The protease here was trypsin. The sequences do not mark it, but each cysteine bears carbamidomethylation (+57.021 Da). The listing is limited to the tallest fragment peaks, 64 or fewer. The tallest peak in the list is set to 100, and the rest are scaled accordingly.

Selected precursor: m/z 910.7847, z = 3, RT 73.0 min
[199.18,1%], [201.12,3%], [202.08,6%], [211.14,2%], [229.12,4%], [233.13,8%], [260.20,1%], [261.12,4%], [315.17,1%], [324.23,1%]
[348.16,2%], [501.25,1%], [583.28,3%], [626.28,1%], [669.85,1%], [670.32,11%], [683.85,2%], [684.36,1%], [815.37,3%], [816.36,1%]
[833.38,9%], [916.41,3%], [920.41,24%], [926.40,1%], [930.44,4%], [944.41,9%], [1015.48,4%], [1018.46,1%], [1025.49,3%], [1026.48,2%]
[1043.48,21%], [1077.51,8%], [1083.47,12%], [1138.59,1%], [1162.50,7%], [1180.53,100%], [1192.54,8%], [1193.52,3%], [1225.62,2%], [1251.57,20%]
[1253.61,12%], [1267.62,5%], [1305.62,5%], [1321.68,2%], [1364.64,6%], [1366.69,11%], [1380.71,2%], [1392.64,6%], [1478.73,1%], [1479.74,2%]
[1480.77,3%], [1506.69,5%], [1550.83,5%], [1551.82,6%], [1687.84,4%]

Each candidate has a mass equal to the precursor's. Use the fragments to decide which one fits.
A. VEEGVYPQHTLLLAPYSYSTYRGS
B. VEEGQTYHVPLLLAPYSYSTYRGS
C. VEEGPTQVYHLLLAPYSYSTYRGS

B; VEEGQTYHVPLLLAPYSYSTYRGS. b and y ions that find a matching peak: 14 for A, 17 for B and 14 for C.

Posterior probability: 99%
Marked peaks: 1180.53 -> y10 | 920.41 -> y8 | 1043.48 -> b9 | 1251.57 -> y11 | 1083.47 -> y9 | 1253.61 -> b11 | 1366.69 -> b12 | 670.32 -> y6 | 944.41 -> b8 | 833.38 -> y7 | 233.13 -> PY-CO internal | 1162.50 -> y10-H2O | 1364.64 -> y12 | 1550.83 -> b14 | 1687.84 -> y15 | 229.12 -> b2 | 1015.48 -> a9 | 261.12 -> PY internal | 815.37 -> y7-H2O | 201.12 -> a2 | 583.28 -> y5 | 916.41 -> a8 | 348.16 -> PYS internal | 211.14 -> PL internal | 1225.62 -> a11 | 683.85 -> b12^2 | 324.23 -> PLL internal | 501.25 -> TYHV internal | 626.28 -> y11^2 | 816.36 -> y7-NH3 | 926.40 -> b8-H2O